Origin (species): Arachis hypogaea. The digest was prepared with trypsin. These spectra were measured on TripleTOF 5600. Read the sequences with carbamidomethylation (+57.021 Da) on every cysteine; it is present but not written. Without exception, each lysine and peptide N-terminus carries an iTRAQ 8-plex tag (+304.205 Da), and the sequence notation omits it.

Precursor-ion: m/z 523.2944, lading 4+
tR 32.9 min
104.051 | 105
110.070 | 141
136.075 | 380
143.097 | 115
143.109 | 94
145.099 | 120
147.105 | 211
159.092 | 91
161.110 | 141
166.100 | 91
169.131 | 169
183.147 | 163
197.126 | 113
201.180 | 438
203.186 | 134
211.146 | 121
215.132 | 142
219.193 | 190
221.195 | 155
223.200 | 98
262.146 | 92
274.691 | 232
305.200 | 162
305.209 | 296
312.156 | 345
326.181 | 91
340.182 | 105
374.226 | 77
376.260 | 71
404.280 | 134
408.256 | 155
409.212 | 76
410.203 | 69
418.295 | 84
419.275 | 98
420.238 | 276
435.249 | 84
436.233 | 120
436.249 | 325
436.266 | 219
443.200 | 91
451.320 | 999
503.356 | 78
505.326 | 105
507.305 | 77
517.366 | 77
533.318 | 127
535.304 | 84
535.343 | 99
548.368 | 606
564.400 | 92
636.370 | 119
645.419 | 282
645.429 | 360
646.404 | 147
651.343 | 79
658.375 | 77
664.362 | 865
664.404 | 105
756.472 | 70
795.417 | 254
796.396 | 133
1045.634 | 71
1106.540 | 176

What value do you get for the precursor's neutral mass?
2089.148 Da, i.e. (m/z − 1.00728) × 4.

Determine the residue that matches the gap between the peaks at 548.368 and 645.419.
The two peaks differ by 97.051; this matches proline (P), residue mass 97.053.

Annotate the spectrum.
y1 +K 451.320
y2 +P 548.368
y2++ 274.691
y3 +P 645.419
b1 +M 436.249
b3 +VE 664.362
b4 +M 795.417
b7 +PVD 1106.540
a1 408.256
a3 636.370
int. PVD 312.156
immonium M 104.051
tag ion 305.209

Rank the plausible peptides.
MVEMPVDPLEPPK
Assignment confidence: confident

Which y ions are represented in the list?
y1, y2 and y3.

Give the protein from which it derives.
SKI-interacting protein SKIP SNW domain-containing protein (Ahy_B05g074755, A0A444YZQ5), residues 242 to 254.

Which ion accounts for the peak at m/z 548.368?
The ion y2 gives the peak at m/z 548.368; it corresponds to the last 2 residues (PK), charge 1+.